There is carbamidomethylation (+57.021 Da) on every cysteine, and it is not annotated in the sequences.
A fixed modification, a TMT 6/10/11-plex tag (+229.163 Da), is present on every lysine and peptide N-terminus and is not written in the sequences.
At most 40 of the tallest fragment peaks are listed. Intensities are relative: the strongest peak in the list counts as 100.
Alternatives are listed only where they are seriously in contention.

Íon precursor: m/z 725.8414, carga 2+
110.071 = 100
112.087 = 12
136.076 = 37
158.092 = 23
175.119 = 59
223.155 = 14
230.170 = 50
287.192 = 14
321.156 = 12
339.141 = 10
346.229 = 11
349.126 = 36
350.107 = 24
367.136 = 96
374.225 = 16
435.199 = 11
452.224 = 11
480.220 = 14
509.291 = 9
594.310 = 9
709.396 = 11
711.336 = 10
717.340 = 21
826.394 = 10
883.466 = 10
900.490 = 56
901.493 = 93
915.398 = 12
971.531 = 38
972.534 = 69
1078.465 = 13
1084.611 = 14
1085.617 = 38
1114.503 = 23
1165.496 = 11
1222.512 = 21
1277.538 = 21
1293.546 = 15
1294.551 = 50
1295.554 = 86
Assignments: [(175.12, "y1 +R"), (452.22, "y4 +GGY"), (287.19, "b1 +G"), (374.23, "b2 +S"), (594.31, "b4 +YG"), (158.09, "y1-NH3"), (321.16, "y2-NH3"), (435.20, "y4-NH3"), (346.23, "a2"), (509.29, "a3"), (112.09, "Imm-R-NH3"), (136.08, "Imm-Y"), (230.17, "cleaved tag")]
Match: GSYGSGSSSGGYR (0.90)
Modifications: only the fixed ones
Elemental formula: C57[13C]4H92N17[15N]O23
Theoretical neutral mass: 1449.6687 Da
Bonds covered: 5 of 12
Protein's organism: Homo sapiens
Peptide ends: one end was not made by the enzyme
Order taken from the database: Y3-G4, S5-S9, G10-Y12

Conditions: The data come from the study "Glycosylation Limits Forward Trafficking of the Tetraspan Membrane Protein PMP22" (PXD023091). The origin of the sample is Homo sapiens. Protein digestion was performed with trypsin. Fragmented using HCD.